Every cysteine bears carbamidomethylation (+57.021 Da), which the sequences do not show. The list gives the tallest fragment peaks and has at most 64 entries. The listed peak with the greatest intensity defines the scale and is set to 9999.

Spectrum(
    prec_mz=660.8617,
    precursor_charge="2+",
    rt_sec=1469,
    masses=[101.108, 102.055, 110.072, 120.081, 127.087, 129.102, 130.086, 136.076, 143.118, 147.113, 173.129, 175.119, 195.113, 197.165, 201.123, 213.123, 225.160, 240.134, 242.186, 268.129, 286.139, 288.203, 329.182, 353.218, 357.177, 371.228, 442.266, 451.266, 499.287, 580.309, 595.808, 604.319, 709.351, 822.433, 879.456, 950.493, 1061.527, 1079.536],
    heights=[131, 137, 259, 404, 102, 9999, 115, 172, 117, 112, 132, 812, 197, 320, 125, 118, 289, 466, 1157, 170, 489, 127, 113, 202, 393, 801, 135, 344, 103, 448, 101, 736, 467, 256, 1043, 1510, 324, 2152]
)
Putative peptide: LKEAGLEEYIR
Probability: 0.99
Mods: none | Elemental formula: C59H97N15O19 | Calculated mass: 1319.7085 Da | Intensity explained: 46% | Bond coverage: 10 of 10 | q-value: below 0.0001 | Source protein: Glycerol kinase (glpK, B6ER09) | Residues: 116-126 | Taxon: Aliivibrio salmonicida | Order not fixed by the main ion series: none
Matched peaks:
1079.54	y9
950.49	y8
242.19	b2
879.46	y7
175.12	y1
371.23	b3
604.32	y10^2
709.35	y5
580.31	y4
451.27	y3
1061.53	y9-H2O
225.16	b2-NH3
822.43	y6
353.22	b3-H2O
136.08	Imm-Y
102.06	Imm-E
442.27	b4
101.11	Imm-K
288.20	y2
329.18	internal KEA
499.29	b5
595.81	y10-NH3^2

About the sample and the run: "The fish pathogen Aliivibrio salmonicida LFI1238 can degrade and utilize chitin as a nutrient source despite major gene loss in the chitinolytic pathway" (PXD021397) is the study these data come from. Sampled organism(s): Aliivibrio salmonicida LFI1238. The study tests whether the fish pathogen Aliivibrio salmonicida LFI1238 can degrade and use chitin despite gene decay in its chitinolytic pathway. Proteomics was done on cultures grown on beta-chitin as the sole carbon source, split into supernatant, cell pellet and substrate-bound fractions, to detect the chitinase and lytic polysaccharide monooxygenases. Sample conditions: strain: LFI1238; medium: minimal medium with 1% beta-chitin as sole carbon source; time: mid-exponential phase. The sample was digested using trypsin. Acquisition details: instrument Q Exactive, fragmentation HCD.